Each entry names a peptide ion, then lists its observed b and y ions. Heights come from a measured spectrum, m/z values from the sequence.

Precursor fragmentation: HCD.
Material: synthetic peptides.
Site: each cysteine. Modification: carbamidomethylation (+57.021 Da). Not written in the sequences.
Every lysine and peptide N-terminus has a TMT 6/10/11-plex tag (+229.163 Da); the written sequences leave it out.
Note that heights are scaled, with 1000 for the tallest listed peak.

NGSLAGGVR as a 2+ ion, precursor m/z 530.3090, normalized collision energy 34
m=885.499 i=390 "b8"
m=786.431 i=970 "b7"
m=729.409 i=250 "b6"
m=716.405 i=520 "y8"
m=672.388 i=390 "b5"
m=659.383 i=80 "y7"
m=601.351 i=430 "b4"
m=572.352 i=80 "y6"
m=488.267 i=220 "b3"
m=459.267 i=90 "y5"
m=401.235 i=100 "b2"
m=388.230 i=90 "y4"
m=344.213 i=340 "b1"
m=274.187 i=30 "y2"
m=175.119 i=1000 "y1"

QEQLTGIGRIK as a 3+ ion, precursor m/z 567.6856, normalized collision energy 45
m=1343.821 i=100 "y10"
m=1325.774 i=20 "b10"
m=1214.778 i=70 "y9"
m=1086.720 i=130 "y8"
m=1056.589 i=70 "b8"
m=999.567 i=60 "b7"
m=973.636 i=220 "y7"
m=886.483 i=300 "b6"
m=872.588 i=150 "y6"
m=829.462 i=150 "b5"
m=815.566 i=30 "y5"
m=728.414 i=320 "b4"
m=702.482 i=80 "y4"
m=672.414 i=160 "y10++"
m=645.461 i=20 "y3"
m=615.330 i=1000 "b3"
m=607.893 i=110 "y9++"
m=606.849 i=80 "b9++"
m=543.863 i=60 "y8++"
m=489.360 i=460 "y2"
m=487.271 i=700 "b2"
m=436.798 i=50 "y6++"
m=408.287 i=20 "y5++"
m=376.276 i=740 "y1"
m=358.229 i=540 "b1"
m=351.745 i=40 "y4++"
m=323.234 i=10 "y3++"

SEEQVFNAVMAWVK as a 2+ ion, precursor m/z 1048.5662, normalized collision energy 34
m=1779.930 i=20 "y13"
m=1621.788 i=30 "b12"
m=1521.845 i=50 "y11"
m=1435.709 i=200 "b11"
m=1393.786 i=70 "y10"
m=1364.672 i=200 "b10"
m=1294.718 i=230 "y9"
m=1233.631 i=370 "b9"
m=1147.650 i=170 "y8"
m=1134.563 i=440 "b8"
m=1063.526 i=380 "b7"
m=1033.607 i=190 "y7"
m=962.569 i=230 "y6"
m=949.483 i=330 "b6"
m=863.501 i=480 "y5"
m=802.414 i=710 "b5"
m=732.461 i=410 "y4"
m=703.346 i=910 "b4"
m=661.423 i=550 "y3"
m=575.287 i=400 "b3"
m=475.344 i=600 "y2"
m=446.245 i=320 "b2"
m=376.276 i=1000 "y1"
m=317.202 i=170 "b1"

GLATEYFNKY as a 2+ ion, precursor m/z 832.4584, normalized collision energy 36
m=1377.725 i=80 "y9"
m=1264.641 i=320 "y8"
m=1193.604 i=360 "y7"
m=1125.578 i=350 "b8"
m=1092.556 i=250 "y6"
m=1011.535 i=370 "b7"
m=963.514 i=460 "y5"
m=864.466 i=690 "b6"
m=800.450 i=490 "y4"
m=741.922 i=260 "b9++"
m=701.403 i=1000 "b5"
m=653.382 i=440 "y3"
m=572.361 i=380 "b4"
m=539.339 i=390 "y2"
m=471.313 i=540 "b3"
m=400.276 i=580 "b2"
m=287.192 i=440 "b1"

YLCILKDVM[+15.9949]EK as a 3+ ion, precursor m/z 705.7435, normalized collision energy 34
m=892.516 i=60 "b5"
m=870.477 i=40 "b10++"
m=866.449 i=40 "y5"
m=861.999 i=80 "y10++"
m=805.956 i=60 "b9++"
m=805.457 i=80 "y9++"
m=779.432 i=70 "b4"
m=751.422 i=160 "y4"
m=732.438 i=190 "b8++"
m=725.441 i=50 "y8++"
m=682.904 i=1000 "b7++"
m=668.899 i=190 "y7++"
m=666.348 i=110 "b3"
m=652.354 i=70 "y3"
m=625.391 i=260 "b6++"
m=612.357 i=70 "y6++"
m=506.318 i=150 "b2"
m=505.318 i=100 "y2"
m=393.234 i=300 "b1"
m=376.276 i=250 "y1"

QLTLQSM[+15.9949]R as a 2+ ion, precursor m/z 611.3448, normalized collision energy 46
m=900.535 i=60 "b6"
m=813.503 i=220 "b5"
m=685.445 i=450 "b4"
m=572.361 i=980 "b3"
m=471.313 i=630 "b2"
m=358.229 i=1000 "b1"
m=175.119 i=650 "y1"

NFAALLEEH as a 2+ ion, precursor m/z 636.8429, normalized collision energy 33
m=1117.609 i=320 "b8"
m=988.567 i=530 "b7"
m=859.524 i=400 "b6"
m=746.440 i=850 "b5"
m=633.356 i=630 "b4"
m=562.319 i=260 "b3"
m=527.246 i=30 "y4"
m=491.282 i=110 "b2"
m=414.162 i=120 "y3"
m=344.213 i=70 "b1"
m=285.119 i=220 "y2"
m=156.077 i=1000 "y1"

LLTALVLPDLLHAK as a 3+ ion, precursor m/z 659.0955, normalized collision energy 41
m=1165.739 i=30 "b9"
m=1135.704 i=20 "y8"
m=1022.620 i=150 "y7"
m=953.660 i=170 "b7"
m=925.567 i=40 "y6"
m=840.576 i=560 "b6"
m=810.540 i=60 "y5"
m=741.507 i=1000 "b5"
m=697.456 i=150 "y4"
m=628.423 i=850 "b4"
m=584.372 i=650 "y3"
m=568.355 i=10 "y8++"
m=557.386 i=240 "b3"
m=511.813 i=70 "y7++"
m=463.287 i=10 "y6++"
m=456.338 i=150 "b2"
m=447.313 i=930 "y2"
m=405.774 i=30 "y5++"
m=376.276 i=450 "y1"
m=349.232 i=40 "y4++"
m=343.254 i=170 "b1"
m=292.690 i=420 "y3++"

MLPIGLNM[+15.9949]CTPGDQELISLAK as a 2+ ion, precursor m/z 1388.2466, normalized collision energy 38
m=1660.878 i=20 "y13"
m=1500.847 i=30 "y12"
m=1399.799 i=270 "y11"
m=1376.694 i=50 "b10"
m=1302.747 i=30 "y10"
m=1275.646 i=30 "b9"
m=1130.698 i=180 "y8"
m=1115.615 i=20 "b8"
m=1002.640 i=70 "y7"
m=968.580 i=130 "b7"
m=873.597 i=160 "y6"
m=854.537 i=130 "b6"
m=760.513 i=250 "y5"
m=741.453 i=220 "b5"
m=700.403 i=40 "y11++"
m=684.432 i=260 "b4"
m=647.429 i=680 "y4"
m=571.348 i=130 "b3"
m=560.397 i=230 "y3"
m=474.295 i=1000 "b2"
m=447.313 i=470 "y2"
m=376.276 i=510 "y1"
m=361.211 i=880 "b1"

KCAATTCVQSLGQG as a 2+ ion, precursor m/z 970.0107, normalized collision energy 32
m=1565.818 i=30 "b10"
m=1478.786 i=90 "b9"
m=1350.727 i=130 "b8"
m=1251.659 i=110 "b7"
m=1091.628 i=70 "b6"
m=990.581 i=90 "b5"
m=932.495 i=160 "b13++"
m=889.533 i=110 "b4"
m=868.465 i=200 "b12++"
m=839.955 i=130 "b11++"
m=818.496 i=60 "b3"
m=783.413 i=820 "b10++"
m=739.897 i=1000 "b9++"
m=675.867 i=520 "b8++"
m=626.333 i=650 "b7++"
m=589.294 i=40 "y6"
m=587.428 i=130 "b1"
m=461.235 i=30 "y5"
m=374.203 i=30 "y4"
m=261.119 i=80 "y3"
m=204.098 i=60 "y2"

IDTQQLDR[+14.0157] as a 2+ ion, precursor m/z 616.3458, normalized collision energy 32
m=1043.557 i=690 "b7"
m=928.530 i=100 "b6"
m=889.437 i=260 "y7"
m=815.446 i=180 "b5"
m=774.410 i=410 "y6"
m=687.387 i=130 "b4"
m=673.363 i=30 "y5"
m=559.329 i=80 "b3"
m=545.304 i=30 "y4"
m=458.281 i=490 "b2"
m=343.254 i=160 "b1"
m=304.162 i=30 "y2"
m=189.135 i=1000 "y1"

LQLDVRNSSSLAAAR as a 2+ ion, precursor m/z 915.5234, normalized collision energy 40
m=1584.891 i=40 "b13"
m=1131.623 i=140 "y11"
m=876.453 i=230 "y9"
m=828.468 i=90 "b14++"
m=798.492 i=170 "b5"
m=792.949 i=110 "b13++"
m=762.410 i=140 "y8"
m=757.430 i=160 "b12++"
m=744.400 i=100 "y14++"
m=721.912 i=130 "b11++"
m=699.424 i=1000 "b4"
m=675.378 i=90 "y7"
m=665.370 i=100 "b10++"
m=623.829 i=30 "y12++"
m=588.346 i=80 "y6"
m=584.397 i=140 "b3"
m=566.315 i=810 "y11++"
m=516.781 i=40 "y10++"
m=501.314 i=90 "y5"
m=471.313 i=430 "b2"
m=388.230 i=80 "y4"
m=343.254 i=420 "b1"
m=317.193 i=100 "y3"
m=246.156 i=50 "y2"
m=175.119 i=860 "y1"